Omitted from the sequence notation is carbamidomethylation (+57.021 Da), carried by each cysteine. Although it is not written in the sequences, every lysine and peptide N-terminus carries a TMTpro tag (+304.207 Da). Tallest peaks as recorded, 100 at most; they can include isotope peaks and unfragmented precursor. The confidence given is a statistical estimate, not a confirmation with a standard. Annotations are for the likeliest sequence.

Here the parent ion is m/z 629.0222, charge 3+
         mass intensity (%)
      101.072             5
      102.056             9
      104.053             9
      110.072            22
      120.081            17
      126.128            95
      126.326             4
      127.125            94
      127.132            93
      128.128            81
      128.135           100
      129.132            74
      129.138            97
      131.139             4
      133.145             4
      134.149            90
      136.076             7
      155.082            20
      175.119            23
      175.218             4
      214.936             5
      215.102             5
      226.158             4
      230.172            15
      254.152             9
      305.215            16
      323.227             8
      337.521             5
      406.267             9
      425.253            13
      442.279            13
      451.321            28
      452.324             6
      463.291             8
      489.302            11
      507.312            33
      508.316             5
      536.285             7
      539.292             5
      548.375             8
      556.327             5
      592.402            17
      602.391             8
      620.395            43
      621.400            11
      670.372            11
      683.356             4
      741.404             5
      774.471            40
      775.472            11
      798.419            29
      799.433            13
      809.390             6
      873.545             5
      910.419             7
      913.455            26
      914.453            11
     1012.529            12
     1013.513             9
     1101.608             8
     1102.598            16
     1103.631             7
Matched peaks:
128.135 → reporter ion
129.138 → reporter ion
126.128 → reporter ion
127.125 → reporter ion
127.132 → reporter ion
134.149 → reporter ion
128.128 → reporter ion
129.132 → reporter ion
620.395 → b3
774.471 → b5
507.312 → b2
798.419 → y8
913.455 → y9
175.119 → y1
155.082 → int. PG
592.402 → a3
305.215 → whole tag
425.253 → y4-NH3
442.279 → y4
1012.529 → y10
670.372 → y6
489.302 → b2-H2O
621.400 → b3+i
914.453 → y9+i
775.472 → b5+i
254.152 → int. PGV
406.267 → b1
602.391 → b3-H2O
556.327 → y5
741.404 → y7
215.102 → int. VD
873.545 → b6
508.316 → b2+i
539.292 → y5-NH3
131.139 → reporter ion
133.145 → reporter ion
Top hit: TTLPGVVDGANNPGIR (confidence 0.99)
Modifications: only the fixed ones
Theoretical neutral mass: 1884.0390 Da
Error: +3.1 ppm
Matched intensity: 82%
Bonds covered: 12 of 15
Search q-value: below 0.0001
Protein's organism: Mus musculus
Observed mass: 1884.045 Da

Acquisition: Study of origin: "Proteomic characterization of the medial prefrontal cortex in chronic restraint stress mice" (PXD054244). The sample was prepared from Mus musculus. Proteins were cut into peptides with trypsin. Instrument of acquisition: Orbitrap Fusion Lumos.